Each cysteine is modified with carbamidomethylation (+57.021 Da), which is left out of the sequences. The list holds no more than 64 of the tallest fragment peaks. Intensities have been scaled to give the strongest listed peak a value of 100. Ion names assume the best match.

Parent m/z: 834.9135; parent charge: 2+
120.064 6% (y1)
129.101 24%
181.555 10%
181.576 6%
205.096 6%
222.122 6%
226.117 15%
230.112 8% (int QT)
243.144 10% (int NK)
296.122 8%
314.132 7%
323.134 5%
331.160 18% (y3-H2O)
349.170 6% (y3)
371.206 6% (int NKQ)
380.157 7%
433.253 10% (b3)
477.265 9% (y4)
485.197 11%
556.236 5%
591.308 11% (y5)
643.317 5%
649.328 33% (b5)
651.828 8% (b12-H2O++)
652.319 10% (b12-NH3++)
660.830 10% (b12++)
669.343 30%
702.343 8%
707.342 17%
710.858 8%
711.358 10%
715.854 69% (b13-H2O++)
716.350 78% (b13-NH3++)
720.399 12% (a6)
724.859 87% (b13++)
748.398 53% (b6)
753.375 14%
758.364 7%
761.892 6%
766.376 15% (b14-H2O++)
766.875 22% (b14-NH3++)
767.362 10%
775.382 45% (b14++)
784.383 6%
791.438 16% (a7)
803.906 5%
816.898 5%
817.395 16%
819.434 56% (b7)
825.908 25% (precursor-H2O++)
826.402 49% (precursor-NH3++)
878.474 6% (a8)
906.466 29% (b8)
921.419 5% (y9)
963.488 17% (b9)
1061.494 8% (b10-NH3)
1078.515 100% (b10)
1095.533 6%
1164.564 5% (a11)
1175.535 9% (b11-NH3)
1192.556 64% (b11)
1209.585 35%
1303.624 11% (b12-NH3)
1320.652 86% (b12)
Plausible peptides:
- RYLSEVASGDNKQTT: 0.99
Modifications: none
Calculated monoisotopic mass: 1667.8115 Da
Explained intensity: 77%
Bond coverage: 11 of 14
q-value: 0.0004
Taxon: Homo sapiens
Observed mass: 1667.812 Da
Peptide ends: one end was not made by the enzyme
Residues whose order the peaks leave open: R1-L3, S4-E5

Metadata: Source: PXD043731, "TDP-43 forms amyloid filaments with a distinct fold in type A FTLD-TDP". Source species: Homo sapiens. The sample was digested using chymotrypsin. The peptide ions were fragmented by HCD; the mass spectrometer was Orbitrap Eclipse.